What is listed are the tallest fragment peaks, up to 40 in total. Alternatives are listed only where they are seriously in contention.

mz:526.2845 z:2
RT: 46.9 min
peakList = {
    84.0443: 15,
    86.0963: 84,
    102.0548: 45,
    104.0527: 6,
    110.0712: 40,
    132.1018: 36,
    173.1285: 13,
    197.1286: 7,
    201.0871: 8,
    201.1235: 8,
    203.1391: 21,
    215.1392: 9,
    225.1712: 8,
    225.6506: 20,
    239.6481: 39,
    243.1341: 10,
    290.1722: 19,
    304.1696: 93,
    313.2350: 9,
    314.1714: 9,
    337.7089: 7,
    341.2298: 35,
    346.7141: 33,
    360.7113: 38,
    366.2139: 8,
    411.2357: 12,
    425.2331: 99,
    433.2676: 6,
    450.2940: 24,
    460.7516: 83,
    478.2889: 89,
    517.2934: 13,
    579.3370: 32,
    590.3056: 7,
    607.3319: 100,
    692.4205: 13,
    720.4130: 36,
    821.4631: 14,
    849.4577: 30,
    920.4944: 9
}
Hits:
  SLMPKEPHI [85%]
  none of these [15%]
Modifications: none
Elemental formula: C47H78N12O13S
Mass error: +1.2 ppm
Share of listed intensity explained: 32%
Bonds covered: 4 of 8
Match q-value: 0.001
From protein: FACT complex subunit SPT16 (SUPT16H, Q9Y5B9)
Taxon: Homo sapiens
Stretches of unproven order: S1-L2, P4-E6, P7-H8
Peak labels: 84.0443 is Imm-E-H2O, 86.0963 is Imm-L/I, 102.0548 is Imm-E, 104.0527 is Imm-M, 110.0712 is Imm-H, 132.1018 is y1, 173.1285 is a2, 201.1235 is b2, 304.1696 is a3, 366.2139 is y3, 720.4130 is y6
Probably co-isolated: RLAHEIEAL [z=2] - 203.1391 is y2, 341.2298 is b3, 478.2889 is b4, 607.3319 is b5, 849.4577 is b7, 920.4944 is b8

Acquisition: The specimen is from Homo sapiens. Experimental condition: run type: fraction series; strain: SK-N-MC expressing HLA-A*02:01; material: cells; health: Ewing sarcoma; treatment: interferon gamma; dose: 100 IU/mL; time: 24 h; extract: HLA class I peptides (bb7.2 immunoprecipitation); fraction: 9. The analysis was done without digesting the sample with a protease. The peptide ions were fragmented by HCD; the mass spectrometer was Orbitrap Fusion.